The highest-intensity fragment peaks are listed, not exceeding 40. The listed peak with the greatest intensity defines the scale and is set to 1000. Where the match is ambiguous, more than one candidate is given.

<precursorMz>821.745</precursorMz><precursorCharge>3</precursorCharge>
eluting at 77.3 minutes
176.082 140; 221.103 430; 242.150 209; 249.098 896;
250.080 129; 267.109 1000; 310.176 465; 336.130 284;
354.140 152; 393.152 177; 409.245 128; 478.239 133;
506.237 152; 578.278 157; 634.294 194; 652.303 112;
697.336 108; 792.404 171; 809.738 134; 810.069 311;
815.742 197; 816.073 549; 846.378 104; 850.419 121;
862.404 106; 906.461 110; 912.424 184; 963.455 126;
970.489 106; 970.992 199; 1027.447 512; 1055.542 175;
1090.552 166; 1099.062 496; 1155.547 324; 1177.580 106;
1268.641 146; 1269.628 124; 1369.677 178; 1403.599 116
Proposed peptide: EHSGLQLDTLTLKDTNC[Carbamidomethyl]QVYK, probability 99%
Mods: carbamidomethylation on C17; Monoisotopic mass: 2462.2111 Da; Intensity explained: 82%; Bonds covered: 13 of 20; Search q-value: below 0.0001; Species: Nematostella vectensis
Labelled peaks: 310.176: y2 | 409.245: y3 | 697.336: y5 | 912.424: y7 | 1027.447: y8 | 1155.547: y9 | 578.278: y9(2+) | 1268.641: y10 | 1369.677: y11 | 792.404: y13(2+) | 906.461: y15(2+) | 970.489: y16(2+) | 1055.542: y18(2+) | 1099.062: y19(2+) | 267.109: b2 | 354.140: b3 | 652.303: b6 | 1090.552: y19-NH3(2+) | 249.098: b2-H2O | 336.130: b3-H2O | 393.152: b4-H2O | 506.237: b5-H2O | 634.294: b6-H2O | 862.404: b8-H2O | 963.455: b9-H2O | 1177.580: b11-H2O | 815.742: prec-H2O(3+) | 816.073: prec-NH3(3+) | 242.150: internal-LQ | 970.992: y16(2+) isotope

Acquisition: Sample organism: Nematostella vectensis. Proteolysis: trypsin. The fragmentation method was HCD, and the measurements were made on Q Exactive.